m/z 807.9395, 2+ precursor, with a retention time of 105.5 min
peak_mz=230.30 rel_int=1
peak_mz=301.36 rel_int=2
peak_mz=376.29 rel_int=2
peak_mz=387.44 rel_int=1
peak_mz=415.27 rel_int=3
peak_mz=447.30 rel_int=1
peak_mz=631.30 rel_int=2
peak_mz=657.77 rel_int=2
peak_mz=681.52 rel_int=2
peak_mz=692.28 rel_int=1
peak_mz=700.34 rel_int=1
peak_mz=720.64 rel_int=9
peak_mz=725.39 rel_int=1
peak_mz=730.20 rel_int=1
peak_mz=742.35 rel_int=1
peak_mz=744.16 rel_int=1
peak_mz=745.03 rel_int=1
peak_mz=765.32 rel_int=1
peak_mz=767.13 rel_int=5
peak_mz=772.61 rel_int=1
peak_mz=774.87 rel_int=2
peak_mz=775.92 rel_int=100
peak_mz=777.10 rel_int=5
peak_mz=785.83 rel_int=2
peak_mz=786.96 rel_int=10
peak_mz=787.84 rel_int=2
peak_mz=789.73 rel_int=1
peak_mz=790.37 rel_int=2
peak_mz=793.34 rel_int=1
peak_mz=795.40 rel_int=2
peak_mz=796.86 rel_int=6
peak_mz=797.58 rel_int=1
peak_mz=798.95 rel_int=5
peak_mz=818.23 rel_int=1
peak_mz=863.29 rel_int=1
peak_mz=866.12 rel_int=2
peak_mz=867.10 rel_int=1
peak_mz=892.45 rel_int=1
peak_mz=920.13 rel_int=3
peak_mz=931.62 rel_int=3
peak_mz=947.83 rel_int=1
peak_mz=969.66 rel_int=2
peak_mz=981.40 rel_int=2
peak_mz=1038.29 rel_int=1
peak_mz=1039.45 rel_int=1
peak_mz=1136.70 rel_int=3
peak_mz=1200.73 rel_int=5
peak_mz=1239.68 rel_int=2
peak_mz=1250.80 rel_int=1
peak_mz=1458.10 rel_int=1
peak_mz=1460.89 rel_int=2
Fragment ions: y4 = 681.52 | y9 = 1200.73 | b2 = 415.27 | b10 = 1239.68 | precursor-18^2+ = 798.95
Call: (tmt)-ANPFM(ox)GASFAK(tmt), 90%
Mods: a TMT 6/10/11-plex tag on the N-terminus, oxidation on M5 and a TMT 6/10/11-plex tag on K11 | Elemental formula: C68[13C]8H117N15[15N]2O19S | Bond coverage: 3 of 10 | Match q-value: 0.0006 | Source protein: 40S ribosomal protein S23 (PAPYR_5331, A0ABQ8UK59) | Location: 551-561 | Residues the ladder does not order: A1-N2, P3-A7, S8-A10

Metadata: The sample derives from Paratrimastix pyriformis. Sample details: material: cells; tmt channels: differential centrifugation subcellular fractions (LOPIT). The protein sample was treated with trypsin for digestion. Recorded with CID fragmentation (instrument: Orbitrap Fusion). Fragment masses are of low resolution, good to about 0.5 m/z.